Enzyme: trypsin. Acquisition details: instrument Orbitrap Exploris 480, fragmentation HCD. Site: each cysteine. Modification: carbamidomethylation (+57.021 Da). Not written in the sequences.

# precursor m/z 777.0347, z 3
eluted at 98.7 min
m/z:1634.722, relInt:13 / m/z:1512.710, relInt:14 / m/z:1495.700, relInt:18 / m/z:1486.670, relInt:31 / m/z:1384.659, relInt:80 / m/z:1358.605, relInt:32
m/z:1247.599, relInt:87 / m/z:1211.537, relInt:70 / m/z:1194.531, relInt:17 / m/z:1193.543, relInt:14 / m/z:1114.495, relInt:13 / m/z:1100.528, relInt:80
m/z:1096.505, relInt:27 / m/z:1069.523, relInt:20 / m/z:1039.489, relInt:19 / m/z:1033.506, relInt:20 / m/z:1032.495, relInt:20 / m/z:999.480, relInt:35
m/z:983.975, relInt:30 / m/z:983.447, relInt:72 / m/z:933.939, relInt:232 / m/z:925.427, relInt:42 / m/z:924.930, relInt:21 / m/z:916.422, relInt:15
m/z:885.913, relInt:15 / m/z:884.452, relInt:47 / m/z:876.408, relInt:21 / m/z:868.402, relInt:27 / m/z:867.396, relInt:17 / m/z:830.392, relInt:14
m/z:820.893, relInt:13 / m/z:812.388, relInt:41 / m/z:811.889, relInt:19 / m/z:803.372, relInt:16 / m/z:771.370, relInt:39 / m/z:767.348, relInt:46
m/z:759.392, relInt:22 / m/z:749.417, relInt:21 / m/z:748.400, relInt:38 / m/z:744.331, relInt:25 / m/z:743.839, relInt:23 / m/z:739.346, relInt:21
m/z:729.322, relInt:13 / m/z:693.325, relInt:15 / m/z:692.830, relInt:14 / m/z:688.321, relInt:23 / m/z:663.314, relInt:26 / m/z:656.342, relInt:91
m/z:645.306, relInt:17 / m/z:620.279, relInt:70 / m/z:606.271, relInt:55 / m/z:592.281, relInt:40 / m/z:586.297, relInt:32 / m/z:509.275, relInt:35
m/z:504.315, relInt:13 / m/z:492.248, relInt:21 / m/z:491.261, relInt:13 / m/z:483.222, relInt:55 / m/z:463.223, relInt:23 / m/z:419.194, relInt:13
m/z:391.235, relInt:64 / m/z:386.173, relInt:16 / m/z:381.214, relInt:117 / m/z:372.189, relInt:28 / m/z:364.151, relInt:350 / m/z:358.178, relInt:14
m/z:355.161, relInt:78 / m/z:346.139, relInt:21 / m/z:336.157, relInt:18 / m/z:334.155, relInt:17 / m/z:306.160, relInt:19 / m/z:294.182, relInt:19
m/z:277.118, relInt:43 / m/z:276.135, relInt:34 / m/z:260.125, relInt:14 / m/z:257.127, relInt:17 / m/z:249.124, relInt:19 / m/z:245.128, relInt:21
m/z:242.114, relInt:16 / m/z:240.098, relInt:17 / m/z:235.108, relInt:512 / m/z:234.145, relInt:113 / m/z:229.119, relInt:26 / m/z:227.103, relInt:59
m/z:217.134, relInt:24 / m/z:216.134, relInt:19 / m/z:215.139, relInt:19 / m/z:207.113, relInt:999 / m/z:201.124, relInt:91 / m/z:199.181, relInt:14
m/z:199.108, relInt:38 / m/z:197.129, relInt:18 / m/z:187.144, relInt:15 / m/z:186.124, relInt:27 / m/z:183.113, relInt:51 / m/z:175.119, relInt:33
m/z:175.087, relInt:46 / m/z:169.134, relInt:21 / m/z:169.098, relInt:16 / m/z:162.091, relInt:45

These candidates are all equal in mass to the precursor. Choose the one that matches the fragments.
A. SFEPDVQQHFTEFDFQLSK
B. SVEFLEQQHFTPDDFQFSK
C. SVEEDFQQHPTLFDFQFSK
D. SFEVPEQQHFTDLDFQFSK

D, peptide SFEVPEQQHFTDLDFQFSK. Match counts for b and y ions: 5 for A, 8 for B, 6 for C and 17 for D.

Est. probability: 99%
Fragment ions:
a(2) 207.113
b(2) 235.108
b(3) 364.151
y(15)++ 933.939
y(3) 381.214
y(2) 234.145
internal-EV-CO 201.124
y(5) 656.342
y(10) 1247.599
y(9) 1100.528
y(11) 1384.659
internal-PEQ 355.161
internal-PEQQH 620.279
internal-PE 227.103
internal-PEQQ 483.222
y(7) 884.452
internal-PEQQHF 767.348
internal-FE 277.118
y(15)-NH3++ 925.427
y(6) 771.370
internal-PE-CO 199.108
y(4) 509.275
y(8) 999.480
internal-FQ 276.135
internal-EV 229.119
b(4) 463.223
internal-VP-CO 169.134
b(3)-H2O 346.139
y(4)-NH3 492.248
y(15)-H2O++ 924.930
y(14)-H2O++ 876.408
y(17)-NH3++ 1039.489
y(2)-H2O 216.134
y(13)-H2O++ 811.889
internal-FT 249.124
internal-VP 197.129
a(3) 336.157
y(12)-NH3 1495.700
internal-QQ 257.127
y(11)++ isotope 693.325
y(11)++ 692.830
y(12) 1512.710
y(4)-H2O 491.261
y(13)++ 820.893